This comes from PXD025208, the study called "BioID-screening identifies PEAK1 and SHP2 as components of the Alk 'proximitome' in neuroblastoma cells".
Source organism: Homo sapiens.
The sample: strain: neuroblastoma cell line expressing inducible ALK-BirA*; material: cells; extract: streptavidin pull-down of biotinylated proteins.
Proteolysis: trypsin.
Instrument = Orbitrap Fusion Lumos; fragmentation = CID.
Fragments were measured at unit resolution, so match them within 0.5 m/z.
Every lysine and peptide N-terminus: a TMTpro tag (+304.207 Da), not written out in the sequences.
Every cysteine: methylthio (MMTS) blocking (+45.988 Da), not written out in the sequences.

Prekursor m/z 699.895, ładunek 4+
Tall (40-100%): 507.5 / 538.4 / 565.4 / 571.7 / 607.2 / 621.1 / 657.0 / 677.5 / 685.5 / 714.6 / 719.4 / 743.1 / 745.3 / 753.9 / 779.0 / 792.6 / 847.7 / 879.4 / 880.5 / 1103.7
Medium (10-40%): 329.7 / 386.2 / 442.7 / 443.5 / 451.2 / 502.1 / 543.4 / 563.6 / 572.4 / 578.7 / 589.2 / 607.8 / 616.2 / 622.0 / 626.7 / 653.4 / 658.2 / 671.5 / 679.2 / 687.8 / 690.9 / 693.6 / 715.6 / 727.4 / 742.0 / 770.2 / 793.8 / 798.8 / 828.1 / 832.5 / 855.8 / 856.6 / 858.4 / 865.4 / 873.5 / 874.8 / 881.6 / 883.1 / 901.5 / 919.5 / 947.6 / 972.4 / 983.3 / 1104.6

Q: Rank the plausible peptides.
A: LEGDLSLAHEDVAGKDSK (prob. 0.99)

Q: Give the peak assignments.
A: 451.2 y1, 538.4 y2, 653.4 y3, 657.0 y7++, 714.6 y8++, 779.0 y9++, 847.7 y10++, 565.4 y10+++, 883.1 y11++, 589.2 y11+++, 983.3 y13++, 693.6 y14+++, 719.4 b4, 832.5 b5, 919.5 b6, 1103.7 b8, 621.1 b9++, 685.5 b10++, 743.1 b11++, 792.6 b12++, 828.1 b13++, 856.6 b14++, 753.9 b16+++, 901.5 b6-H2O, 1104.6 b8 isotope

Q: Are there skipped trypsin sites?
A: n = 1; after K15.

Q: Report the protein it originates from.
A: Protein AHNAK2 (AHNAK2, Q8IVF2), residues 4610 to 4627.

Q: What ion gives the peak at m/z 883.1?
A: m/z 883.1 is due to y11++, that is, the last 11 residues (AHEDVAGKDSK), charge 2+.

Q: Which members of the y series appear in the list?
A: y1, y2, y3, y7, y8, y9, y10, y11, y13 and y14.